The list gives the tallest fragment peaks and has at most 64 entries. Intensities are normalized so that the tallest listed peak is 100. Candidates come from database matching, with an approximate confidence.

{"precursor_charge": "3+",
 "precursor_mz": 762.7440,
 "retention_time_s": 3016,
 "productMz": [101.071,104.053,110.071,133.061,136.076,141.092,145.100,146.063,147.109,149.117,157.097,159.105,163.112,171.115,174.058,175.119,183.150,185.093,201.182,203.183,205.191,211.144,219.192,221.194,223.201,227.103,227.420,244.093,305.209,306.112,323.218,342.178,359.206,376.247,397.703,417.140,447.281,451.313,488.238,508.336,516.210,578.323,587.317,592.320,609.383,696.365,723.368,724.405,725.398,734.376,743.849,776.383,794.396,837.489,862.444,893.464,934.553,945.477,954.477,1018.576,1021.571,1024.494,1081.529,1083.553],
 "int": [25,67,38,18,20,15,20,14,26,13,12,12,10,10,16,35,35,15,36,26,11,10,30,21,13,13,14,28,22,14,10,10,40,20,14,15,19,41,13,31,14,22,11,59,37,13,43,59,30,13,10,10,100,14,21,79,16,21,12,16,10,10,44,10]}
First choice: (+304.21)-TADMAVMGLASPLN(+0.98)TGK(+304.21)
P(correct): 99%
PTMs: an iTRAQ 8-plex tag on the N-terminus, deamidation on N14 and an iTRAQ 8-plex tag on K17
Elemental formula: C84[13C]14H168N24[15N]2O31S2
Calculated monoisotopic mass: 2285.2221 Da
Explained intensity: 47%
Order taken from the database: T1-D3, L9-A10
Fragment matches: 451.313 [y1+], 508.336 [y2+], 609.383 [y3+], 724.405 [y4+], 837.489 [y5+], 934.553 [y6+], 1021.571 [y7+], 592.320 [b3+], 723.368 [b4+], 794.396 [b5+], 893.464 [b6+], 1024.494 [b7+], 1081.529 [b8+], 776.383 [b5-H2O+], 157.097 [SP-CO internal], 183.150 [PL-CO internal], 185.093 [SP internal], 211.144 [PL internal], 104.053 [Imm-M], 305.209 [cleaved tag]

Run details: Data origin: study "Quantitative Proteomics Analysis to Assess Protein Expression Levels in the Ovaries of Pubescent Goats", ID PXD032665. Sample source (organism): Capra hircus. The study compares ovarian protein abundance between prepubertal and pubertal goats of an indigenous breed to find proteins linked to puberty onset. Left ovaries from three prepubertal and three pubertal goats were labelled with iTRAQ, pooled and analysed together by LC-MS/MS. Conditions of this sample: strain: Anhui white goat; material: ovary; itraq mix: prepubertal and pubertal ovaries. Peptides were produced with trypsin as the protease. Note that the instrument was Q Exactive HF.